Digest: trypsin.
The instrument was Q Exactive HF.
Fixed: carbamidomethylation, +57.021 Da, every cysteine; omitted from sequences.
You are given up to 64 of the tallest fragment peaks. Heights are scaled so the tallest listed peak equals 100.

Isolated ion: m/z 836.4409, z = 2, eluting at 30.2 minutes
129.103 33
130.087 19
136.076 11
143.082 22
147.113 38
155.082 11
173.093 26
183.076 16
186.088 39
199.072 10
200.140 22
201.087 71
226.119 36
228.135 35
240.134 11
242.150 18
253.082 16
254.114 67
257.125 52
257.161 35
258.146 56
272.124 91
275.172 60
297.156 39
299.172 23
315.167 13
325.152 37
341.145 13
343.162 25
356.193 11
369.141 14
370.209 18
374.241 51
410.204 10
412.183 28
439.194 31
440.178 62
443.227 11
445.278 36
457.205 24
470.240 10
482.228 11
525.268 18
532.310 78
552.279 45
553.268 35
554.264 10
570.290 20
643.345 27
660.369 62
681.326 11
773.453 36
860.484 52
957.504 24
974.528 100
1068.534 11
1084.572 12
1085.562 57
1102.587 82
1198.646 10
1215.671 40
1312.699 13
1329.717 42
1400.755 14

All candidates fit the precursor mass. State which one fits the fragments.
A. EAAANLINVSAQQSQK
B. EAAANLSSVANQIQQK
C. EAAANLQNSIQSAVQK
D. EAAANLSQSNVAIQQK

Select C (EAAANLQNSIQSAVQK). b and y ions matched to peaks: 11 for A, 11 for B, 18 for C and 11 for D.

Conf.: 99%
Peak identities:
m/z 974.528: y9
m/z 272.124: b3
m/z 1102.587: y10
m/z 532.310: y5
m/z 201.087: b2
m/z 254.114: b3-H2O
m/z 440.178: b5-NH3
m/z 660.369: y6
m/z 275.172: y2
m/z 1085.562: y10-NH3
m/z 258.146: y2-NH3
m/z 860.484: y8
m/z 257.125: internal AAN
m/z 374.241: y3
m/z 552.279: b6-H2O
m/z 1329.717: y12
m/z 1215.671: y11
m/z 186.088: internal AN
m/z 147.113: y1
m/z 325.152: b4-H2O
m/z 445.278: y4
m/z 773.453: y7
m/z 553.268: b6-NH3
m/z 228.135: internal NL
m/z 257.161: y2-H2O
m/z 129.103: y1-H2O
m/z 439.194: b5-H2O
m/z 643.345: y6-NH3
m/z 173.093: a2
m/z 343.162: b4
m/z 457.205: b5
m/z 957.504: y9-NH3
m/z 299.172: internal ANL
m/z 143.082: internal AA
m/z 200.140: internal NL-CO
m/z 570.290: b6
m/z 130.087: y1-NH3
m/z 242.150: internal LQ
m/z 370.209: internal AANL
m/z 183.076: b2-H2O
m/z 1400.755: y13
m/z 315.167: a4
m/z 1312.699: y12-NH3
m/z 1084.572: y10-H2O
m/z 443.227: internal LQNS
m/z 356.193: internal NLQ
m/z 681.326: b7-NH3
m/z 1198.646: y11-NH3
m/z 470.240: internal NLQN